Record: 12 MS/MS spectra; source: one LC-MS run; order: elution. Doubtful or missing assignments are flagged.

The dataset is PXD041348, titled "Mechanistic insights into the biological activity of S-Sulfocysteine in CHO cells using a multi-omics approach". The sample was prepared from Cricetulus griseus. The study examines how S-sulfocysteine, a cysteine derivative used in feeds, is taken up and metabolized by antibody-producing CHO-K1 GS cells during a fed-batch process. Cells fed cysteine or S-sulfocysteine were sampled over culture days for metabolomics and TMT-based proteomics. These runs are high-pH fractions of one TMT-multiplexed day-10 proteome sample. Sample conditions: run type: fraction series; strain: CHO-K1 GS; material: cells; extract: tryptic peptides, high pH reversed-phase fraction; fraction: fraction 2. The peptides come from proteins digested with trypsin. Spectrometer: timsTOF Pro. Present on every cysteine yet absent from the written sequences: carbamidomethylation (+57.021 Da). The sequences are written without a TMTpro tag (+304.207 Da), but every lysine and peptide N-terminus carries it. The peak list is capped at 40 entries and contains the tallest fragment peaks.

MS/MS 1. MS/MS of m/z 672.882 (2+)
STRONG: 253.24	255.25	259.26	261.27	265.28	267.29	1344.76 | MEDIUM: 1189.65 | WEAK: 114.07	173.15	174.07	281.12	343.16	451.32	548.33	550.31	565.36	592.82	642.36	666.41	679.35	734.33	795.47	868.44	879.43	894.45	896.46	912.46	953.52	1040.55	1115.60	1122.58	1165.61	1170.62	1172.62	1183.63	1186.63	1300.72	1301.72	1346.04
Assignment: SGTETNK
Posterior probability: 85%
Could also be: something unlisted (15%)
Fragment matches: 451.32: y1, 548.33: y2-NH3, 550.31: b3, 565.36: y2, 666.41: y3, 679.35: b4, 795.47: y4, 894.45: b6, 953.52: y6, 1344.76: p

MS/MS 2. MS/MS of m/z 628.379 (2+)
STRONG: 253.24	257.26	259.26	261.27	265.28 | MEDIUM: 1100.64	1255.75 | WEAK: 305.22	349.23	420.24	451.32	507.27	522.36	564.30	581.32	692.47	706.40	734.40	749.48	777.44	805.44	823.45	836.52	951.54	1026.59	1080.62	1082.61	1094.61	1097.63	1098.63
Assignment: DSGAVAK
Posterior probability: 65%
Could also be: something unlisted (35%)
Fragment matches: 305.22: whole tag, 420.24: b1, 451.32: y1, 507.27: b2, 522.36: y2, 564.30: b3, 692.47: y4, 706.40: a5, 734.40: b5, 749.48: y5, 777.44: a6, 805.44: b6, 836.52: y6, 1255.75: p

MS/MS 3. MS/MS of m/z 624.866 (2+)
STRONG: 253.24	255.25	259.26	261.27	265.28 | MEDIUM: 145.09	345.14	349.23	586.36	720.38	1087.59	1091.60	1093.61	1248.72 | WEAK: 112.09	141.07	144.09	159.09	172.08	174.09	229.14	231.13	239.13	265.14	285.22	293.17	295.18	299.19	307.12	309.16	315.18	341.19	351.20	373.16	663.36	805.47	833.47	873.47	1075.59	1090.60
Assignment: ATADGLIQR
Posterior probability: 85%
Could also be: something unlisted (15%)
Fragment matches: 112.09: immonium R-NH3, 351.20: y6^2, 586.36: y5, 663.36: b4, 720.38: b5, 805.47: a6, 833.47: b6, 873.47: y8, 1248.72: p

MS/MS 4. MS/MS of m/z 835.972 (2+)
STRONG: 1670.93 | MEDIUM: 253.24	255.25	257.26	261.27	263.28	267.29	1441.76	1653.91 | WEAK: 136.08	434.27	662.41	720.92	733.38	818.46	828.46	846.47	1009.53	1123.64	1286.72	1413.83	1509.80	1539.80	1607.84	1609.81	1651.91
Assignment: EQGNIYKPN
Posterior probability: 85%
Could also be: something unlisted (15%)
Fragment matches: 136.08: immonium Y, 662.41: y3, 733.38: b4, 828.46: b5-H2O, 846.47: b5, 1009.53: b6, 1670.93: p

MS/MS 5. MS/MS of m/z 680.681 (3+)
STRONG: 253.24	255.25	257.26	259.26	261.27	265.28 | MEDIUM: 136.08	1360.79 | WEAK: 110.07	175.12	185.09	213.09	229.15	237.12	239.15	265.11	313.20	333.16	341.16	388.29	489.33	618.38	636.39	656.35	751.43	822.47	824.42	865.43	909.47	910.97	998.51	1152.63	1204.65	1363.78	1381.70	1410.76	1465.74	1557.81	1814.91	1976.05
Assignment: AIECSYTSADGQK picked at isotope +2
Posterior probability: 65%
Could also be: something unlisted (35%)
Fragment matches: 136.08: immonium Y, 489.33: b2, 618.38: b3, 636.39: y3, 751.43: y4, 822.47: y5, 865.43: b5

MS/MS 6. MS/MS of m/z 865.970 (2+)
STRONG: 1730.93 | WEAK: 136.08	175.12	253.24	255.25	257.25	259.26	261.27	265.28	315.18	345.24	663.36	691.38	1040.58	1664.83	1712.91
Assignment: AGEEPLGVGSVAAGGR
Posterior probability: 60%
Could also be: something unlisted (40%)
Fragment matches: 1040.58: y12, 1730.93: p

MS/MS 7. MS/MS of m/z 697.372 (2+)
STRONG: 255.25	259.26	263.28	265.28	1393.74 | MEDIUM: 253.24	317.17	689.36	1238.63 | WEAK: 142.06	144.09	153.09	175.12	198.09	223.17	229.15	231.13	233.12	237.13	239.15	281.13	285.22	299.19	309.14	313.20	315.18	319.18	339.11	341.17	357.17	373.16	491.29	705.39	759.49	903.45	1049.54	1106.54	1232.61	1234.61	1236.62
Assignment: WVDGTGEGLR
Posterior probability: 80%
Could also be: something unlisted (20%)
Fragment matches: 175.12: y1, 491.29: b1, 689.36: y7, 705.39: b3, 903.45: y9, 1106.54: b8, 1393.74: p

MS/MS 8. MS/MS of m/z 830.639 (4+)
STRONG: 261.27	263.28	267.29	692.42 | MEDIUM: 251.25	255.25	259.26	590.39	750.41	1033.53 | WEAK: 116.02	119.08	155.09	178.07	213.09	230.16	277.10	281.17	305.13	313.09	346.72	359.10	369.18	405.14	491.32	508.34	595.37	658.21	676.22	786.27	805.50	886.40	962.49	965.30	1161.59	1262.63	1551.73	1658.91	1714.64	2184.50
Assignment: SVVCPDAQTQCPDDSTCCELPSGK
Posterior probability: 90%
Fragment matches: 346.72: y4^2, 491.32: b2, 508.34: y2, 590.39: b3, 595.37: y3, 676.22: internal PDDSTC, 692.42: y4, 750.41: b4, 805.50: y5, 962.49: b6, 1033.53: b7, 1161.59: b8, 1262.63: b9

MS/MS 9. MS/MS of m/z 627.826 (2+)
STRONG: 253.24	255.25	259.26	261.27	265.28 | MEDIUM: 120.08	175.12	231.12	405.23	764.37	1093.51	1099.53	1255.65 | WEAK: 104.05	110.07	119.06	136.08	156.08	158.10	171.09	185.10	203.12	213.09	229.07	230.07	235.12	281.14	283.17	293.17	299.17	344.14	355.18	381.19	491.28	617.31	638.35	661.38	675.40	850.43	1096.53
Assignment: ADFPDMVR
Posterior probability: 40%
Could also be: something unlisted (60%)
Fragment matches: 104.05: immonium M, 175.12: y1, 405.23: y3, 491.28: b2, 617.31: y5, 638.35: b3, 764.37: y6, 850.43: b5

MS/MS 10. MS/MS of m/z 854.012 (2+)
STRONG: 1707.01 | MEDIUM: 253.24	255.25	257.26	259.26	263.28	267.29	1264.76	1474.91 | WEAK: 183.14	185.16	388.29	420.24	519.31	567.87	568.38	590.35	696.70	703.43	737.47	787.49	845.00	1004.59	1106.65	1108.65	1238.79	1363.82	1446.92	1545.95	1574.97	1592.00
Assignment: DVAIKEPLVD
Posterior probability: 90%
Fragment matches: 420.24: b1, 519.31: b2, 590.35: b3, 703.43: b4, 787.49: b9^2, 845.00: p-H2O^2, 1004.59: y6, 1264.76: b6, 1446.92: a8, 1474.91: b8, 1707.01: p

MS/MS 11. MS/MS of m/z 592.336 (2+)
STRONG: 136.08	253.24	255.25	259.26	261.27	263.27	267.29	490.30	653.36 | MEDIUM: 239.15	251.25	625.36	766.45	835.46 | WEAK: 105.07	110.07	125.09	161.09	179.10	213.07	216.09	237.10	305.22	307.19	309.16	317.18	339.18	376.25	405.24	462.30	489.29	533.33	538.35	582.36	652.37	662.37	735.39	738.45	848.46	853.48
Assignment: ANYLSQAL
Posterior probability: 95%
Fragment matches: 136.08: immonium Y, 305.22: whole tag, 376.25: b1, 462.30: a2, 490.30: b2, 625.36: a3, 653.36: b3, 738.45: a4, 766.45: b4, 835.46: b5-H2O, 853.48: b5

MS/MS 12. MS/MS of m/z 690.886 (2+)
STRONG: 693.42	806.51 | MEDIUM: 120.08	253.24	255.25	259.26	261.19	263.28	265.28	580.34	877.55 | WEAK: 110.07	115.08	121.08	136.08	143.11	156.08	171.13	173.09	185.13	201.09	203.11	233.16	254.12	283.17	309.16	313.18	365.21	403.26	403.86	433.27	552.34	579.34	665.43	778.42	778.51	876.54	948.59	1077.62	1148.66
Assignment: QFLLAAEAVD
Posterior probability: 99%
Fragment matches: 120.08: immonium F, 185.13: internal LA, 201.09: internal AE, 433.27: b1, 552.34: a2, 580.34: b2, 665.43: a3, 693.42: b3, 778.51: a4, 806.51: b4, 877.55: b5, 948.59: b6, 1077.62: b7, 1148.66: b8